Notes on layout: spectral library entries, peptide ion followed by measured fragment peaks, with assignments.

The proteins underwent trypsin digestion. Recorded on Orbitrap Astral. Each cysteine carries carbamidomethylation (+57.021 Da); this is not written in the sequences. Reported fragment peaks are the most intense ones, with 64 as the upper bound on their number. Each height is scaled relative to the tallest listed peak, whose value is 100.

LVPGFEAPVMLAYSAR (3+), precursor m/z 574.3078
* 120.0805,28 <immonium F>
* 129.1020,15
* 136.0753,16 <immonium Y>
* 147.1123,13
* 155.0811,14 <internal PG>
* 157.1331,12 <internal LA-CO>
* 169.1332,11
* 175.1187,24 <y1>
* 177.1021,11
* 185.1286,10 <internal LA>
* 185.1644,60 <a2>
* 187.1077,10
* 213.1593,19 <b2>
* 217.1362,12
* 229.1266,9 <y2-NH3>
* 246.1809,9
* 274.1546,9
* 300.1443,16
* 302.1490,17 <internal PGF>
* 316.1609,17 <y3-NH3>
* 333.1877,26 <y3>
* 385.1872,13
* 431.1916,32 <internal PGFE>
* 432.1805,11
* 446.2597,16
* 496.2505,85 <y4>
* 502.2286,46 <internal PGFEA>
* 556.2524,13
* 559.3450,8
* 567.2874,100 <y5>
* 599.2811,14 <internal PGFEAP>
* 680.3719,64 <y6>
* 698.3495,39
* 714.3819,9 <b7>
* 754.8799,11 <y14++>
* 811.4117,38 <y7>
* 829.3905,33
* 910.4884,13
* 1007.5320,29 <y9>
Confidence in the match: 0.99